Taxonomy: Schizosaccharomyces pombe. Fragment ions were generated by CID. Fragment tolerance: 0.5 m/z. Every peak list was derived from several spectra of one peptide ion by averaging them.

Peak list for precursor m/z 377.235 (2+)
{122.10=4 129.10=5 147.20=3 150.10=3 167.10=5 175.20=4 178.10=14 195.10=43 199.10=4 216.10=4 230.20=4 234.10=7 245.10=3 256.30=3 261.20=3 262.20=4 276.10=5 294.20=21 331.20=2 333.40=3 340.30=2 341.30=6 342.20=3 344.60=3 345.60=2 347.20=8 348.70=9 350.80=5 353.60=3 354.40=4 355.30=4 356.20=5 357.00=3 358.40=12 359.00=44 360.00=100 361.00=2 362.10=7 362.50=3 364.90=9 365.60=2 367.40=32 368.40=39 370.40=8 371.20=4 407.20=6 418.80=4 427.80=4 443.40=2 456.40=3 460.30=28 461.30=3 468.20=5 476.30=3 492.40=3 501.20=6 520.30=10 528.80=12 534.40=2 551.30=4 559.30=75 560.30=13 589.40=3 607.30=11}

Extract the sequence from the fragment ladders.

The uncharged mass of the precursor at m/z 377.235 (2+) is 752.455 Da.

y ladder (C-terminus first), start = water + proton (19.018):
y2 234.10: +215.08 = perhaps K/Q + S, or N + T (order unknown)
y3 347.20: +113.10 = L/I
y4 460.30: +113.10 = L/I
y5 559.30: +99.00 = V
Delta (MH+ - last y): 194.16 = perhaps G + H, or P + P (order unknown)

b-ion ladder, read starting at the N-terminus, from a single proton (1.007):
b2 195.10: +194.09 = perhaps G + H, or P + P (order unknown)
b3 294.20: +99.10 = V
b4 407.20: +113.00 = L/I
b5 520.30: +113.10 = L/I
b6 607.30: +87.00 = S
Last b ion to MH+ minus water: 128.15 = K/Q

That gives {194.09}VLLS(K/Q); these steps do not settle the rest. Leu and Ile weigh the same, so both are written L.

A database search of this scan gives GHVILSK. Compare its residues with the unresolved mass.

GH accounts for the 194.09 gap (calc. 194.080).
Calculated mass 752.454 Da; observed 752.455 Da.

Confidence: very strong, 99%
Assignments:
y1-H2O 129.10
a2 167.10
b2 195.10
y2-H2O 216.10
y2 234.10
b3-H2O 276.10
b3 294.20
y3 347.20
y6(2+) 348.70
precursor-H2O(2+) 368.40
b4 407.20
y4 460.30
y4 13C 461.30
b5 520.30
y5 559.30
y5 13C 560.30
b6-H2O 589.40
b6 607.30